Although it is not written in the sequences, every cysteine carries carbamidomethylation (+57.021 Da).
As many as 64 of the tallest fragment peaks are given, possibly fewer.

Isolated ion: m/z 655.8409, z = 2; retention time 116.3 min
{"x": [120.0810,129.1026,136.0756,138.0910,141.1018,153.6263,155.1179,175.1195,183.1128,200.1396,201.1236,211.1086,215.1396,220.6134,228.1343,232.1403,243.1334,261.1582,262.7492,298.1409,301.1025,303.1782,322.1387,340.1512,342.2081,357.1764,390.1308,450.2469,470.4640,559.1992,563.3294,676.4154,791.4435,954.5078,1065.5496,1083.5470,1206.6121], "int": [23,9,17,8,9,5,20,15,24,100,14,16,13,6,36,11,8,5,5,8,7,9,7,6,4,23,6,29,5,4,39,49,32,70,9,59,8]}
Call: NLEYDLIFAGR
Match probability: 99%
Elemental formula: C60H91N15O18
Calculated monoisotopic mass: 1309.6667 Da
Mass error: +0.5 ppm
Matched intensity: 79%
Observed mass: 1309.667 Da
Marked peaks:
m/z 175.12: y1 +R
m/z 232.14: y2 +G
m/z 303.18: y3 +A
m/z 450.25: y4 +F
m/z 563.33: y5 +I
m/z 676.42: y6 +L
m/z 791.44: y7 +D
m/z 954.51: y8 +Y
m/z 1083.55: y9 +E
m/z 228.13: b2 +NL
m/z 357.18: b3 +E
m/z 1065.55: y9-H2O
m/z 211.11: b2-NH3
m/z 340.15: b3-NH3
m/z 200.14: a2
m/z 215.14: int(LE-CO)
m/z 243.13: int(LE)
m/z 261.16: int(IF)
m/z 120.08: imm. F
m/z 136.08: imm. Y

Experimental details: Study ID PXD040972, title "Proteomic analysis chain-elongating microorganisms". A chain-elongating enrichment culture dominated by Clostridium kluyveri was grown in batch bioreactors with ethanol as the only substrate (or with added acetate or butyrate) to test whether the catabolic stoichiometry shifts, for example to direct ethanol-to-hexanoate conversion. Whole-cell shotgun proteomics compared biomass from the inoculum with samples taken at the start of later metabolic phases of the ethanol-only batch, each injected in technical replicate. Recorded for this sample: organism: Clostridium kluyveri-dominated enrichment culture; material: cell pellet; medium: mineral medium. The protease used was trypsin. Fragment spectra were generated by HCD and measured on Q Exactive.